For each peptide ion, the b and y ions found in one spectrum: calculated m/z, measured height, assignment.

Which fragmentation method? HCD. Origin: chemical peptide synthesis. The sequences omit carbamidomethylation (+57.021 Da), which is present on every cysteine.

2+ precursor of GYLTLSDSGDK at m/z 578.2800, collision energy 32
147.113 6 y1
221.092 68 b2
262.140 5 y2
319.161 9 y3
334.176 18 b3
361.172 2 y7(2+)
406.193 37 y4
435.224 12 b4
468.238 2 y9(2+)
521.220 16 y5
608.252 68 y6
721.336 62 y7
822.384 100 y8
935.468 35 y9

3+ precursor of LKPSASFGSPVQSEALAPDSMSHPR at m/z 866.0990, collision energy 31
175.119 4 y1
242.186 11 b2
272.172 15 y2
357.671 1 y6(2+)
409.231 4 y3
415.185 1 y7(2+)
438.235 1 b9(2+)
463.711 25 y8(2+)
496.263 7 y4
499.230 8 y9(2+)
591.290 1 y11(2+)
600.325 3 b12(2+)
627.303 3 y5
643.841 2 b13(2+)
714.335 24 y6
743.880 4 b15(2+)
788.430 2 b8
800.422 1 b16(2+)
829.362 9 y7
861.417 2 y16(2+)
875.462 7 b9
926.415 100 y8
985.497 1 b20(2+)
997.452 39 y9
1006.978 1 y19(2+)
1050.494 2 y20(2+)
1071.583 8 b11
1086.013 1 y21(2+)
1110.536 16 y10
1129.529 2 y22(2+)
1178.055 7 y23(2+)
1181.573 10 y11
1199.642 4 b12
1310.616 4 y12
1397.648 7 y13
1486.754 2 b15
1525.706 2 y14
1599.838 1 b16
1721.828 2 y16

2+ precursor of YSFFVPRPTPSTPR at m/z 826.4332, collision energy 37
175.119 59 y1
251.103 55 b2
272.172 50 y2
373.219 5 y3
398.171 84 b3
504.783 32 y9(2+)
545.239 34 b4
554.317 9 y10(2+)
557.304 30 y5
627.851 14 y11(2+)
644.308 2 b5
701.385 9 y12(2+)
744.902 9 y13(2+)
755.405 100 y7
897.462 18 b7
1008.559 16 y9
1095.562 9 b9
1279.647 11 b11
1380.695 9 b12

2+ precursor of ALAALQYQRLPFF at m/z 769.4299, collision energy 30
166.086 6 y1
185.128 57 b2
256.166 100 b3
313.155 19 y2
327.203 75 b4
410.207 67 y3
440.287 21 b5
508.288 29 b9(2+)
523.292 12 y4
549.790 2 y8(2+)
564.830 4 b10(2+)
568.345 6 b6
606.332 2 y9(2+)
679.393 30 y5
731.409 4 b7
807.451 34 y6
859.467 2 b8
970.515 75 y7
1015.568 40 b9
1098.573 76 y8
1128.652 67 b10
1211.657 43 y9
1282.694 23 y10
1353.731 16 y11
1372.774 2 b12

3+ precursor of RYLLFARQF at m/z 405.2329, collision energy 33
166.086 33 y1
217.132 4 b3(2+)
320.172 47 b2
433.256 93 b3
450.246 21 y3
521.283 100 y4
546.340 62 b4
668.352 78 y5
693.408 6 b5
781.436 10 y6

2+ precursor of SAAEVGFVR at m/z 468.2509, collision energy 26
159.076 58 b2
175.119 5 y1
230.114 30 b3
274.187 5 y2
289.176 3 y5(2+)
353.698 1 y6(2+)
359.156 28 b4
389.216 7 y7(2+)
421.256 9 y3
424.735 1 y8(2+)
458.225 8 b5
478.277 97 y4
577.346 92 y5
706.388 60 y6
777.425 100 y7
848.462 3 y8

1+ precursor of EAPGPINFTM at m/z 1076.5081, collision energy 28
251.106 1 y2
512.217 1 y4
565.298 4 b6
679.341 3 b7
722.354 10 y6
779.376 3 y7
826.409 4 b8
876.428 100 y8
927.457 2 b9
947.466 2 y9

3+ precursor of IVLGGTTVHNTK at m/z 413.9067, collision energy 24
147.113 9 y1
213.160 29 b2
350.193 1 y6(2+)
362.203 6 y3
400.717 4 y7(2+)
429.227 9 y8(2+)
457.738 39 y9(2+)
499.262 11 y4
514.280 100 y10(2+)
563.814 12 y11(2+)
598.331 7 y5
699.378 9 y6
800.426 2 y7
857.448 6 y8
914.469 19 y9

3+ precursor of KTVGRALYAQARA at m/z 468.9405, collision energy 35
246.156 1 y2
317.193 2 y3
445.252 6 y4
516.289 7 y5
538.802 10 y10(2+)
580.333 1 b11(2+)
588.336 41 y11(2+)
638.860 100 y12(2+)
679.352 8 y6
792.436 3 y7
863.473 3 y8

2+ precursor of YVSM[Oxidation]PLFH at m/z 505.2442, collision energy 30
156.077 36 y1
263.139 41 b2
303.145 36 y2
330.662 2 y5(2+)
350.171 9 b3
374.178 8 y6(2+)
416.229 3 y3
423.713 3 y7(2+)
497.206 2 b4
513.282 100 y4
660.317 10 y5
747.349 97 y6
846.418 18 y7

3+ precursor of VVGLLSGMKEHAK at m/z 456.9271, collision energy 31
147.113 15 y1
199.144 22 b2
218.150 9 y2
256.166 4 b3
355.209 7 y3
400.708 4 y7(2+)
444.224 21 y8(2+)
484.251 5 y4
500.766 33 y9(2+)
557.308 8 y10(2+)
585.819 100 y11(2+)
612.346 5 y5
635.353 31 y12(2+)
800.408 14 y7
887.440 27 y8
1000.524 8 y9

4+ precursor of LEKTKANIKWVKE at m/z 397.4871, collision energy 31
148.060 93 y1
243.134 23 b2
276.155 100 y2
336.208 5 b6(2+)
342.882 7 b9(3+)
345.203 11 y5(2+)
375.224 39 y3
393.229 18 b7(2+)
448.938 35 y11(3+)
491.952 67 y12(3+)
494.285 21 y8(2+)
558.332 16 y9(2+)
561.303 67 y4
608.856 67 y10(2+)
672.904 18 y11(2+)
689.398 21 y5
785.452 16 b7
987.562 12 y8

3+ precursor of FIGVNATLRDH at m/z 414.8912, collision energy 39
156.077 100 y1
261.160 7 b2
270.648 2 y4(2+)
271.104 28 y2
321.172 9 y5(2+)
356.690 9 y6(2+)
413.712 5 y7(2+)
427.205 17 y3
540.289 34 y4
641.337 56 y5
712.374 40 y6
826.417 58 y7
982.506 6 y9